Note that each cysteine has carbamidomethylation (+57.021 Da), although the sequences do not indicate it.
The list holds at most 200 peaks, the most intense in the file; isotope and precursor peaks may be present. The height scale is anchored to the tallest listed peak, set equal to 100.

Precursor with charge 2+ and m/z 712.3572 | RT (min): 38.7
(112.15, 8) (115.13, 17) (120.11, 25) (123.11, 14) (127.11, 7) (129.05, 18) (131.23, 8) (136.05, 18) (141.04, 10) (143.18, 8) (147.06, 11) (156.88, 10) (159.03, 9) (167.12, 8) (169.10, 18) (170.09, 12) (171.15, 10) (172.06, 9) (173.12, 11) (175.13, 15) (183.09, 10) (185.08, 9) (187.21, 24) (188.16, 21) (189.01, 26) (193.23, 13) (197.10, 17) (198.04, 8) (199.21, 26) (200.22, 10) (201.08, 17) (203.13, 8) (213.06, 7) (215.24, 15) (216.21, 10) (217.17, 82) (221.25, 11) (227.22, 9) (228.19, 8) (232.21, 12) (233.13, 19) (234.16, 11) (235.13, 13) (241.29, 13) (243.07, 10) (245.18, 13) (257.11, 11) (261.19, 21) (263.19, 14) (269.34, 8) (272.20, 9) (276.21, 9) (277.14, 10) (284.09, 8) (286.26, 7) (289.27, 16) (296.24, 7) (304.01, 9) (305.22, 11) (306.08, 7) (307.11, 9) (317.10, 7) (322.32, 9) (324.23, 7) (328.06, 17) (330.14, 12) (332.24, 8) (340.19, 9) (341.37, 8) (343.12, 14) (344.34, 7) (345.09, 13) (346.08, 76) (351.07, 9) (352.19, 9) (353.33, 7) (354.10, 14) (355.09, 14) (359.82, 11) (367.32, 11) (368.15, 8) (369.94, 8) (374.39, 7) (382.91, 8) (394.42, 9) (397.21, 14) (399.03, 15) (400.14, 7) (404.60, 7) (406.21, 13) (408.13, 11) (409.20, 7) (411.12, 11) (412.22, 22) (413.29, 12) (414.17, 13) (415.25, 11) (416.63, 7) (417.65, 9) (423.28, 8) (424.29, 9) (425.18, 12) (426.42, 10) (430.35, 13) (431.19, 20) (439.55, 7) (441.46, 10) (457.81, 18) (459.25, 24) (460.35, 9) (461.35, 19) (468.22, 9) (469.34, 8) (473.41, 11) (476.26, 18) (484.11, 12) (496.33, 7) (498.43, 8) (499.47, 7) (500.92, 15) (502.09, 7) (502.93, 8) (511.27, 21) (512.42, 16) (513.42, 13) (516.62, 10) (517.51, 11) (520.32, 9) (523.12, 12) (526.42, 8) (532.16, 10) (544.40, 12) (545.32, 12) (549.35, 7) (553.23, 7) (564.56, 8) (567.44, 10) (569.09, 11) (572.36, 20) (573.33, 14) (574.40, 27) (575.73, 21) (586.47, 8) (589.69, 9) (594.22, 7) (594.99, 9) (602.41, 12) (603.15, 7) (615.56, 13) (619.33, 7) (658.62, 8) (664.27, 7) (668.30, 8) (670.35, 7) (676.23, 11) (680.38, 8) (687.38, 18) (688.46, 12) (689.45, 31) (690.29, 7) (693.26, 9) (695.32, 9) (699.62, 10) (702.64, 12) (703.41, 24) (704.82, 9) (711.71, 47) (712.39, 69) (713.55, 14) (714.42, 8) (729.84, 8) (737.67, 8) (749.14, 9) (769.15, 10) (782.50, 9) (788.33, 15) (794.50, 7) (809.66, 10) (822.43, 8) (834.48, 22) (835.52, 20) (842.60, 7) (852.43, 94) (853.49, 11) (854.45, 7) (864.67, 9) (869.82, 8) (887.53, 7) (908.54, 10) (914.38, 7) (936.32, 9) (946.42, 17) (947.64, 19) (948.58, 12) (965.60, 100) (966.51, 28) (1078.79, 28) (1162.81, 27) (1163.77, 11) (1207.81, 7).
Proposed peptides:
* SEEIIYDLTQGR | high, 99%
Formula: C61H98N16O23 | Monoisotopic mass: 1422.6991 Da | Error: +0.5 ppm | Bond coverage: 9 of 11 | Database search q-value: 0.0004 | Protein: Periplasmic chaperone PpiD (ppiD, P57550) | Order not fixed by the main ion series: S1-E2, T9-Q10
Labelled peaks:
ion	m/z
imm. Y	136.05
y1	175.13
b2	217.17
y2	232.21
b3	346.08
b4	459.25
b4 isotope	460.35
y4	461.35
a5	544.40
b5	572.36
y5	574.40
y6	689.45
y6 isotope	690.29
parent-H2O 2+	703.41
y7	852.43
y7 isotope	853.49
y8	965.60
y8 isotope	966.51
y10	1207.81

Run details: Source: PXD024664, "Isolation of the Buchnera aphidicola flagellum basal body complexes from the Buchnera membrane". The sample material stems from Buchnera aphidicola str. APS (Acyrthosiphon pisum). Recorded for this sample: strain: APS (symbiont of Acyrthosiphon pisum); material: Buchnera cells isolated from pea aphids; host: Acyrthosiphon pisum line LSR1, 4th instar. Cleavage enzyme: trypsin. For these measurements the instrument was Orbitrap Fusion. Fragments were measured at unit resolution, so match them within 0.5 m/z.